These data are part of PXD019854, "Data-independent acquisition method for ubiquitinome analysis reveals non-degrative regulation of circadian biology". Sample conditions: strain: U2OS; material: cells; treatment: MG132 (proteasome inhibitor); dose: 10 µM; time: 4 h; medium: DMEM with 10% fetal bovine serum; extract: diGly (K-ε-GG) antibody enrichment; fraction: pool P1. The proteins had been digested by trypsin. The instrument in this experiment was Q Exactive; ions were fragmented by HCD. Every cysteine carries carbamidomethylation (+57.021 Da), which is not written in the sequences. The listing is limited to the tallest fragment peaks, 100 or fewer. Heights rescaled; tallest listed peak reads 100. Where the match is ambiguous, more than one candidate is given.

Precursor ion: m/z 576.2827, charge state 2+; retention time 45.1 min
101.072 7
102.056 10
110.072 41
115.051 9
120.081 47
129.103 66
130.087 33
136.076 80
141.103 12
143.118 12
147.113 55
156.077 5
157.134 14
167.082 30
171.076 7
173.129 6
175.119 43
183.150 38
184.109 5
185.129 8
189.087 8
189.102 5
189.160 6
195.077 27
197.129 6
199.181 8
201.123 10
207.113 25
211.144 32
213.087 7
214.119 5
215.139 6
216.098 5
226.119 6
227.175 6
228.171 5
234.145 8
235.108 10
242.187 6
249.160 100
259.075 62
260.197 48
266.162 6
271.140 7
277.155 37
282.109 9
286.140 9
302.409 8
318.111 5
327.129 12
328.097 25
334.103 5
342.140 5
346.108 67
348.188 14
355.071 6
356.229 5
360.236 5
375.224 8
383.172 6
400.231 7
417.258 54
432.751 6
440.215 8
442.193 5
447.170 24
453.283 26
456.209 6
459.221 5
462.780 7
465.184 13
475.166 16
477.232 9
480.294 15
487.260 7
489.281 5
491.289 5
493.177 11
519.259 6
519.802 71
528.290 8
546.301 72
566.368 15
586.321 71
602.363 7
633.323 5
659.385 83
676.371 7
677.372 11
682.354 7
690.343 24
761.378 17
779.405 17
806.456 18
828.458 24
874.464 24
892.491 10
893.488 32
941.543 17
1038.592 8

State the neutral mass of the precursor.
Using (m/z − 1.00728) × 2, the mass is 1150.551 Da.

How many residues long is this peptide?
8 residues long.

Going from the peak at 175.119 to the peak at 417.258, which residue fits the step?
Between the peaks lies a gap of 242.139, matching lysine (K) with a diglycine remnant of ubiquitin, for which the residue mass is 242.138.

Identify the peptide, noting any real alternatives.
[Gln->pyro-Glu]-QM[Oxidation]SFLEK[GG]R
Probability correct: 99%

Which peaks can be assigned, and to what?
101.072 (immonium Q) | 102.056 (immonium E) | 120.081 (immonium F) | 175.119 (y1) | 195.077 (b2-CH4SO) | 259.075 (b2) | 282.109 (b3-CH4SO) | 318.111 (a3) | 328.097 (b3-H2O) | 346.108 (b3) | 400.231 (y2-NH3) | 417.258 (y2) | 465.184 (a4) | 475.166 (b4-H2O) | 477.232 (internal SFLE) | 493.177 (b4) | 528.290 (y3-H2O) | 546.301 (y3) | 659.385 (y4) | 806.456 (y5) | 893.488 (y6)